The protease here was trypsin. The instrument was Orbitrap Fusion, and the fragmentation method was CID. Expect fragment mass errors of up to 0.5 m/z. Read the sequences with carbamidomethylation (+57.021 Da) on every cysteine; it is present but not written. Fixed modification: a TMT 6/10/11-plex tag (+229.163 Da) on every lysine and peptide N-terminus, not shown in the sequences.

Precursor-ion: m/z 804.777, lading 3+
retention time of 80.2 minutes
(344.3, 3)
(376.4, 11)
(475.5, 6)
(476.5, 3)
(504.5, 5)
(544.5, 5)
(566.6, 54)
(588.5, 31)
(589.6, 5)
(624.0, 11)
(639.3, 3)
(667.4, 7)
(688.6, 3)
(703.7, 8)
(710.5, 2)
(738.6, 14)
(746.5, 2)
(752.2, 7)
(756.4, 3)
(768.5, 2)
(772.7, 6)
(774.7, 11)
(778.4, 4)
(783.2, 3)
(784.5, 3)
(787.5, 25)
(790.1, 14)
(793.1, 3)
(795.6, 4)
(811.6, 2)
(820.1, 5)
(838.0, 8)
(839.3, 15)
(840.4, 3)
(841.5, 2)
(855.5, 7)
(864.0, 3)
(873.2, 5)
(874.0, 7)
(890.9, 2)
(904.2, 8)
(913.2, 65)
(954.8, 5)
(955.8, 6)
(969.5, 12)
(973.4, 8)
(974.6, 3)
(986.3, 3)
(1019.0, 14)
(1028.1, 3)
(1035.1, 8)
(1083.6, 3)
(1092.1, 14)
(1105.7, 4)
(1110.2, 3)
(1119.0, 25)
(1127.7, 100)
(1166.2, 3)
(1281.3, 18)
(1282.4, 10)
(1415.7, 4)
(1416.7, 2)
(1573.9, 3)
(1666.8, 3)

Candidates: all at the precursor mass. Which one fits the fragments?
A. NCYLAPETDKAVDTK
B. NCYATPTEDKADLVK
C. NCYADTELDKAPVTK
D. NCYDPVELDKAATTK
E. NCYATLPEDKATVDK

(B)
Count the b and y ions that match: 8 for A, 26 for B, 11 for C, 8 for D and 13 for E.

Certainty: near certain
Peak labels:
mz,ion
376.4,y1+
475.5,y2+
588.5,y3+
703.7,y4+
774.7,y5+
566.6,y6++
624.0,y7++
688.6,y8++
1573.9,y10+
787.5,y10++
838.0,y11++
874.0,y12++
1035.1,y14++
344.3,b1+
504.5,b2+
667.4,b3+
738.6,b4+
839.3,b5+
820.1,b10++
855.5,b11++
913.2,b12++
969.5,b13++
1019.0,b14++
904.2,b12-H2O++
589.6,y3+ isotope
840.4,b5+ isotope